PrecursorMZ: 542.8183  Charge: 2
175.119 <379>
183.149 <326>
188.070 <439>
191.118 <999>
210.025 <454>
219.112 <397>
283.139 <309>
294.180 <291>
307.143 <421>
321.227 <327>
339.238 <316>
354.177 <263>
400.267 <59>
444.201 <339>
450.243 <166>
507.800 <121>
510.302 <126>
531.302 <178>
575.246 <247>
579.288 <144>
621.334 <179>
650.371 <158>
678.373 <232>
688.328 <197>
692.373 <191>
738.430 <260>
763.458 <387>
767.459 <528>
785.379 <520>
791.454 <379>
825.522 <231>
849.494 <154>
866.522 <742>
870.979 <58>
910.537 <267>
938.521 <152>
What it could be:
#1 AFVGRFIFK (99%)
Mods: none | Chemical formula: C55H81N13O10 | Precursor mass error: -0.8 ppm | Neutral mass: 1083.622 Da | Residues the ladder does not order: A1-F2, G4-R5
Interpreted peaks: 191.118 [a2], 219.112 [b2], 294.180 [y2], 531.302 [b5], 650.371 [a6], 678.373 [b6], 763.458 [a7], 767.459 [y6], 791.454 [b7], 849.494 [y7-NH3], 866.522 [y7], 938.521 [b8]

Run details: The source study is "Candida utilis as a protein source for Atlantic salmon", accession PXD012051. Organism of origin: Salmo salar. Recorded for this sample: material: blood plasma. Proteolysis: trypsin. Acquisition instrument: Q Exactive.